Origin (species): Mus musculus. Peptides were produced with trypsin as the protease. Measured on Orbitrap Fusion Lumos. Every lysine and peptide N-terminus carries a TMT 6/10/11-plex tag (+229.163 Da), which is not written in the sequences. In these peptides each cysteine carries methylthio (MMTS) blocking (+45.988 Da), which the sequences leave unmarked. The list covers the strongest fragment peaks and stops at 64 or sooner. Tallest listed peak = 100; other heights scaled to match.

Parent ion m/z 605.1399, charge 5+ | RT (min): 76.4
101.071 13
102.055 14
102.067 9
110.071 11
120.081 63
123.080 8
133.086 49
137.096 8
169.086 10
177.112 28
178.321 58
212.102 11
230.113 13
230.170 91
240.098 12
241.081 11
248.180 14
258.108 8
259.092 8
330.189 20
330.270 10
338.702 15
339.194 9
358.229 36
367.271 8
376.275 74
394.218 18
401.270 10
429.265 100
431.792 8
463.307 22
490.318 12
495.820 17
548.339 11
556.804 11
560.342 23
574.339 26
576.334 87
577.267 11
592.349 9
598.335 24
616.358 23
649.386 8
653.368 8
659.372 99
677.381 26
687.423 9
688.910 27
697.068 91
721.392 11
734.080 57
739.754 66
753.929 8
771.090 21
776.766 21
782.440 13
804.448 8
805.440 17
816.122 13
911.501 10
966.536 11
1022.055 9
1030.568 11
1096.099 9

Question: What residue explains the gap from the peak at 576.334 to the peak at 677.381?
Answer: Peak-to-peak difference 101.047; matches threonine (T), residue mass 101.048.

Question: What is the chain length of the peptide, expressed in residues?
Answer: The peptide has 19 residues.

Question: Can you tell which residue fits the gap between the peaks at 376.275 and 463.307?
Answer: They sit 87.032 apart, and that matches serine (S) (residue mass 87.032).

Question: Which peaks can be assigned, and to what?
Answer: imm Q = 101.071 | imm E = 102.055 | imm F = 120.081 | int(TQ-H2O) = 212.102 | int(TQ) = 230.113 | whole tag = 230.170 | int(EE-H2O) = 241.081 | int(EE) = 259.092 | b(1) = 358.229 | y(1) = 376.275 | a(2) = 401.270 | b(2) = 429.265 | y(2) = 463.307 | a(3) = 548.339 | y(3)-H2O = 574.339 | b(3) = 576.334 | y(3) = 592.349 | y(11)³⁺ = 616.358 | a(4) = 649.386 | y(12)³⁺ = 659.372 | b(4) = 677.381 | y(13)³⁺ = 697.068 | y(4) = 721.392 | y(14)³⁺ = 739.754 | y(15)³⁺ = 782.440 | b(5) = 805.440 | y(16)³⁺ = 816.122

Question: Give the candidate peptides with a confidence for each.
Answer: QAFTQQIEELKRQLEEESK [near certain, 99%]

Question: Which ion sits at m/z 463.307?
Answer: m/z 463.307 is assigned as y(2), that is, the last 2 residues (SK), charge 1+.

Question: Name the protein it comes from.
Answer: Myosin-4 (Myh4, Q5SX39), residues 1310 to 1328.

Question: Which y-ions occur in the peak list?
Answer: y1, y2, y3, y4, y11, y12, y13, y14, y15 and y16.